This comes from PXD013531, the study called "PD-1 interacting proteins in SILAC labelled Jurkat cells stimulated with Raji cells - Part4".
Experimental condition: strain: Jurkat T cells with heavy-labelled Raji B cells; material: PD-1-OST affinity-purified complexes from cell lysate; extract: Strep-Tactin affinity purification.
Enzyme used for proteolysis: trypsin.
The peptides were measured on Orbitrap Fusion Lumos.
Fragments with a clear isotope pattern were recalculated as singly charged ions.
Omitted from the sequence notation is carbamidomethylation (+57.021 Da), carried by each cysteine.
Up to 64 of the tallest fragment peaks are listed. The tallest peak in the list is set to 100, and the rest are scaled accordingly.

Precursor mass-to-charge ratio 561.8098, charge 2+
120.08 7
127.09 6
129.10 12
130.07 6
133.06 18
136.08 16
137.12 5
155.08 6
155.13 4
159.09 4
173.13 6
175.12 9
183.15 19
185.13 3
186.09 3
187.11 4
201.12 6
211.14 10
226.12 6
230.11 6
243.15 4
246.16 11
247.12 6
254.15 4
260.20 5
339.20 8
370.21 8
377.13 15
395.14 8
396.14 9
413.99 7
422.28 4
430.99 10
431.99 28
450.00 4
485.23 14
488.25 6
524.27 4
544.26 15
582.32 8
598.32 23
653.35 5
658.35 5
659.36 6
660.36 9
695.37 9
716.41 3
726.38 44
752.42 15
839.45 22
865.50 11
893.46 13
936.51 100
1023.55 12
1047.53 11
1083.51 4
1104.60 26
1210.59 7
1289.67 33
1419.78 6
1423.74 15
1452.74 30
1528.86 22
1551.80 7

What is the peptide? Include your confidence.
VSPIQIDGAGR(+10)
Reliability: 99%
Other possibilities: -

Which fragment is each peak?
936.51 = y9 | 726.38 = y7 | 598.32 = y6 | 485.23 = y5 | 1023.55 = y10 | 370.21 = y4 | 339.20 = int. PIQ | 187.11 = b2 | 185.13 = y1 | 186.09 = int. GAG